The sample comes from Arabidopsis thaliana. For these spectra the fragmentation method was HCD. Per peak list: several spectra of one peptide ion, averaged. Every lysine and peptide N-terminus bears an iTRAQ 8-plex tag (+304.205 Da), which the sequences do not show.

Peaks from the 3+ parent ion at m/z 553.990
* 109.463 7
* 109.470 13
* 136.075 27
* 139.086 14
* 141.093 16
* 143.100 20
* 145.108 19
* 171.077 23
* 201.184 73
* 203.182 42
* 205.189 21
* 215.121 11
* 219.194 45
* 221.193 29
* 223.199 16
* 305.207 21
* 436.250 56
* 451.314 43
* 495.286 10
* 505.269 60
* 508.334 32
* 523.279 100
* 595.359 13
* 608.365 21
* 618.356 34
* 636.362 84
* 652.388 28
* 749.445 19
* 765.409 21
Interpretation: MSILSTAGSGK (prob. 99%)
Modifications: only the fixed ones
Chemical formula: C57[13C]14H126N18[15N]2O22S
Theoretical neutral mass: 1658.9487 Da
Explained intensity: 57%
Backbone bonds with an ion: 8 of 10
Fragment matches:
* 305.207 = tag ion
* 436.250 = b1
* 451.314 = y1
* 495.286 = a2
* 505.269 = b2-H2O
* 508.334 = y2
* 523.279 = b2
* 595.359 = y3
* 608.365 = a3
* 618.356 = b3-H2O
* 636.362 = b3
* 652.388 = y4
* 749.445 = b4